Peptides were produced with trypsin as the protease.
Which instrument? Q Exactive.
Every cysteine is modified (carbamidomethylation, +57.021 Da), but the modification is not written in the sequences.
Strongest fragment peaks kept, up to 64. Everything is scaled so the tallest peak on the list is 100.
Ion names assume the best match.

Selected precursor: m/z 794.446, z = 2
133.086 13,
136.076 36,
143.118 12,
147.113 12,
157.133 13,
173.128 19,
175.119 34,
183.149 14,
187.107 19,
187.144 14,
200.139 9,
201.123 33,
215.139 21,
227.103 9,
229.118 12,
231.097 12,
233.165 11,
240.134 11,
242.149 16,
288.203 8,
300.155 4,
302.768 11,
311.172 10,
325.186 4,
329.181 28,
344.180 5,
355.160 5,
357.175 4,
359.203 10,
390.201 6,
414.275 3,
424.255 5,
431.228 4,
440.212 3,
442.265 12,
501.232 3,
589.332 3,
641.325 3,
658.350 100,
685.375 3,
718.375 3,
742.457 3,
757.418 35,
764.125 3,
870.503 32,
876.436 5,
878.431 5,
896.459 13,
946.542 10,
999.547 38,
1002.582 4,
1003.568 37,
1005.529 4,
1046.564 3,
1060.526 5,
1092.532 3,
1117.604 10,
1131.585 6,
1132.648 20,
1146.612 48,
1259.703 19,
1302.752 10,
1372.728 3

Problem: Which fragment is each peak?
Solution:
y1	175.119
y3	359.203
y6	658.350
y7	757.418
y8	870.503
y9	999.547
y10	1146.612
y11	1259.703
b2	201.123
b3	329.181
b4	442.265
b5	589.332
b6	718.375
y6-NH3	641.325
y12-H2O²⁺	685.375
b3-H2O	311.172
b4-H2O	424.255
a2	173.128
LQ internal	242.149
PTT internal	300.155
LFE internal	390.201

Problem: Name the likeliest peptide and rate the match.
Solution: SLQLFELVPTTPSR
Est. probability: 99%

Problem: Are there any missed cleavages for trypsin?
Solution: Zero missed sites.

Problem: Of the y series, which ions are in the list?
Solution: y1, y3, y6, y7, y8, y9, y10 and y11.

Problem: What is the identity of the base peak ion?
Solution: That peak, m/z 658.350, is y6: the last 6 residues (PTTPSR), charge 1+.